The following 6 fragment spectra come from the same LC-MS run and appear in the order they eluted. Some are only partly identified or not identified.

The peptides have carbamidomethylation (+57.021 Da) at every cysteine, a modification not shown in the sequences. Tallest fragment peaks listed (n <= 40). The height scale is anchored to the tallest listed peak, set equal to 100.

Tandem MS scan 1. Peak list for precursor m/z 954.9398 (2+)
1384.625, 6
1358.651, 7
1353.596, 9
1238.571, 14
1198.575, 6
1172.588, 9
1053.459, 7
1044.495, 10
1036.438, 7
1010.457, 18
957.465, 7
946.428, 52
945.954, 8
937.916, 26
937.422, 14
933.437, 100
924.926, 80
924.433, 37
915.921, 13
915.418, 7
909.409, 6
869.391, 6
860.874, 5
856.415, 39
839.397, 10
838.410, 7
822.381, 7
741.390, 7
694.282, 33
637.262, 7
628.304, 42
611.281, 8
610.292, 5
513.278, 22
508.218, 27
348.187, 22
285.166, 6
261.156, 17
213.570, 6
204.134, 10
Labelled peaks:
- 204.134: y2 +GK
- 261.156: y3 +G
- 348.187: y4 +S
- 508.218: y5 +C
- 637.262: y6 +E
- 694.282: y7 +G
- 1053.459: y10 +TSK(carb)
- 285.166: b2 +QR
- 513.278: b4 +LD
- 628.304: b5 +D
- 741.390: b6 +L
- 856.415: b7 +D
- 957.465: b8 +T
- 1044.495: b9 +S
- 1036.438: y10-NH3
- 610.292: b5-H2O
- 611.281: b5-NH3
- 838.410: b7-H2O
- 839.397: b7-NH3
- 1198.575: b10-NH3
- 1384.625: b12-NH3
- 946.428: precursor-NH3^2+
Candidate peptides:
1. QRLDDLDTSK(carb)GECSGGK | 85%
2. something else | 15%
Matched intensity: 49% | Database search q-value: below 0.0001

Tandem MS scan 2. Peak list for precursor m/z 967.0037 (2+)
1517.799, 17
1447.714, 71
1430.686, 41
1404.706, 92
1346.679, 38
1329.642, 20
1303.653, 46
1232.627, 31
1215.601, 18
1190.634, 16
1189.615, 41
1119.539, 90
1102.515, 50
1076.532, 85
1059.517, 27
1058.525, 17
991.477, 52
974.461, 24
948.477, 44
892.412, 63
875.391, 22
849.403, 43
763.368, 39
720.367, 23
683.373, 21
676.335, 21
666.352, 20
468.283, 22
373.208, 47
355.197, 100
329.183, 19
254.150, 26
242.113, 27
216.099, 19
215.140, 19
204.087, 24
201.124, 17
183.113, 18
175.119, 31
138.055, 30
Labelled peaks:
- 175.119: y1 +R
- 676.335: y5
- 763.368: y6 +S
- 892.412: y7 +E
- 991.477: y8 +V
- 1119.539: y9 +Q
- 1232.627: y10 +I
- 1447.714: y12 +TN
- 201.124: b2 +LS
- 373.208: b4 +AT
- 875.391: y7-NH3
- 974.461: y8-NH3
- 1102.515: y9-NH3
- 1215.601: y10-NH3
- 1329.642: y11-NH3
- 1430.686: y12-NH3
- 183.113: b2-H2O
- 254.150: b3-H2O
- 355.197: b4-H2O
- 468.283: b5-H2O
- 683.373: b7-H2O
- 215.140: int. TI
- 216.099: int. TN
- 329.183: int. ITN
Candidate peptides:
1. LSATITNIQVESSENK(carb)R | 85%
2. something else | 15%
Matched intensity: 60% | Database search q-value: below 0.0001

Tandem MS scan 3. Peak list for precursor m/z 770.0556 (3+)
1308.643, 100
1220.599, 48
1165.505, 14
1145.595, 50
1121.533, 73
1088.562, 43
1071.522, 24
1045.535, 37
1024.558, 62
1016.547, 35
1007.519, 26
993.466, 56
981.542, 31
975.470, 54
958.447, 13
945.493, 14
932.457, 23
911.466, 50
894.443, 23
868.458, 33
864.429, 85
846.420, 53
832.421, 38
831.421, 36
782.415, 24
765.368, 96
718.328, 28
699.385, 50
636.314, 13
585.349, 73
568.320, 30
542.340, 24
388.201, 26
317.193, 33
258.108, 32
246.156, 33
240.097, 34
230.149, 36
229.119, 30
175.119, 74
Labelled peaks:
- 175.119: y1 +R
- 246.156: y2 +A
- 317.193: y3 +A
- 585.349: y5 +PK(carb)
- 699.385: y6 +N
- 846.420: y7 +M(ox)
- 975.470: y8 +E
- 1088.562: y9 +I
- 388.201: b3 +KCV
- 636.314: b5 +TF
- 765.368: b6 +E
- 864.429: b7 +V
- 993.466: b8 +E
- 1121.533: b9 +Q
- 1220.599: b10 +V
- 568.320: y5-NH3
- 911.466: y8-CH4SO
- 958.447: y8-NH3
- 1024.558: y9-CH4SO
- 1071.522: y9-NH3
- 229.119: int. EV
- 240.097: int. EQ-H2O
- 258.108: int. EQ
Candidate peptides:
1. KCVTFEVEQVIEM(ox)NPK(carb)AAR | 90%
Matched intensity: 65% | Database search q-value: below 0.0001

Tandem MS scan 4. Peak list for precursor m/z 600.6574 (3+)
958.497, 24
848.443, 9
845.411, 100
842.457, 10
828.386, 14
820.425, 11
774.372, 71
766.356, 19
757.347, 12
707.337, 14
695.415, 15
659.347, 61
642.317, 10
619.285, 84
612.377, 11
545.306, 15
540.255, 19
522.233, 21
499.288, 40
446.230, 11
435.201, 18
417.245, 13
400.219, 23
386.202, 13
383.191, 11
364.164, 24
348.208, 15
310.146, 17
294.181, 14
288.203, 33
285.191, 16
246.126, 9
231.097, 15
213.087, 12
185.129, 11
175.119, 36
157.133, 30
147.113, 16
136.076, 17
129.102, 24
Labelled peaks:
- 175.119: y1 +R
- 288.203: y2 +I
- 417.245: y3 +E
- 545.306: y4 +Q
- 659.347: y5 +N
- 774.372: y6 +D
- 845.411: y7 +A
- 958.497: y8 +I
- 285.191: b2 +IK(carb)
- 400.219: b3 +D
- 499.288: b4 +V
- 612.377: b5 +I
- 842.457: b7 +TE
- 642.317: y5-NH3
- 757.347: y6-NH3
- 828.386: y7-NH3
- 383.191: b3-NH3
- 695.415: b6-H2O
- 348.208: b6-H2O^2+
- 157.133: int. IA-CO
- 185.129: int. IA
- 213.087: int. TE-H2O
- 231.097: int. TE
- 386.202: int. K(carb)DV
Candidate peptides:
1. IK(carb)DVITEIADNQEIR | 65%
2. (carb)-IKDVITEIADNQEIR | 25%

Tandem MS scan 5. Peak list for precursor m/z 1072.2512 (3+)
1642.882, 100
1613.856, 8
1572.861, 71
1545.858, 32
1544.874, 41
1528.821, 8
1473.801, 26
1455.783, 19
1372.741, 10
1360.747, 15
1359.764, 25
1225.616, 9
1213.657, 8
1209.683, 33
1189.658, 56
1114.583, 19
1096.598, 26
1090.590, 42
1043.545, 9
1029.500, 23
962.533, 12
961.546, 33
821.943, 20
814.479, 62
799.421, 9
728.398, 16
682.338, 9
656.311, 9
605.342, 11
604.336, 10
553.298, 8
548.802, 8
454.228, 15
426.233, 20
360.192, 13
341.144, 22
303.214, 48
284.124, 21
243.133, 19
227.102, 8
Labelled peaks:
- 243.133: b2 +EL
- 799.421: b7
- 1096.598: b10 +PTV
- 548.802: b10^2+
- 1209.683: b11 +L
- 605.342: b11^2+
- 1372.741: b12 +Y
- 1473.801: b13 +T
- 1572.861: b14 +V
- 1455.783: b13-H2O
- 728.398: b13-H2O^2+
- 1544.874: a14
- 284.124: int. PAD
- 341.144: int. PADG
- 454.228: int. PADGI
- 553.298: int. PADGIV
Candidate peptides:
1. ELVATERPTVLYTVPADGIVEFPISVDQR | 65%
2. something else | 35%

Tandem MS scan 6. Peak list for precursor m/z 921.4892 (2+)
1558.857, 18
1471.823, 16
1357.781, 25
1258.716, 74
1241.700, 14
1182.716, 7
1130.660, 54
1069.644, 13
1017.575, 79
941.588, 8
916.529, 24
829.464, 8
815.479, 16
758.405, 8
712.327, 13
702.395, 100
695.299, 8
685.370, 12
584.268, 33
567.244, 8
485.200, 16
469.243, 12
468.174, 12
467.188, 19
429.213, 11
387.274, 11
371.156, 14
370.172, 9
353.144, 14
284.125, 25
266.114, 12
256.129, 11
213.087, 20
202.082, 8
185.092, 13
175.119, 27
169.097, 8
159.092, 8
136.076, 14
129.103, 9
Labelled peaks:
- 175.119: y1 +R
- 387.274: y3 +IV
- 702.395: y5 +PW(diox)
- 815.479: y6 +I
- 916.529: y7 +T
- 1017.575: y8 +T
- 1130.660: y9 +I
- 1258.716: y10 +Q
- 1357.781: y11 +V
- 1471.823: y12 +N
- 1558.857: y13 +S
- 213.087: b2 +DP
- 284.125: b3 +A
- 371.156: b4 +S
- 485.200: b5 +N
- 584.268: b6 +V
- 712.327: b7 +Q
- 685.370: y5-NH3
- 1241.700: y10-NH3
- 266.114: b3-H2O
- 353.144: b4-H2O
- 467.188: b5-H2O
- 468.174: b5-NH3
- 567.244: b6-NH3
- 695.299: b7-NH3
- 185.092: a2
- 256.129: a3
- 169.097: int. PA
- 202.082: int. SN
- 370.172: int. PASN
- 429.213: int. IPW(diox)
- 469.243: int. PASNV
- 159.092: W immonium
Candidate peptides:
1. DPASNVQITTIPW(diox)IVR | 90%
Matched intensity: 92% | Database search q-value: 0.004

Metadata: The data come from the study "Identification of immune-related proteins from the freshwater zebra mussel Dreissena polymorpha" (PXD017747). Sampled organism(s): Dreissena polymorpha. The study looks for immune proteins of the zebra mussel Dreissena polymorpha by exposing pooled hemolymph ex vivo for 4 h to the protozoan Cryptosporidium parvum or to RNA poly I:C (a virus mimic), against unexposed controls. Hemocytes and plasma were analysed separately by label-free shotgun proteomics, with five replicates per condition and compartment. The protease used was trypsin. What were the spectra measured on? Q Exactive HF.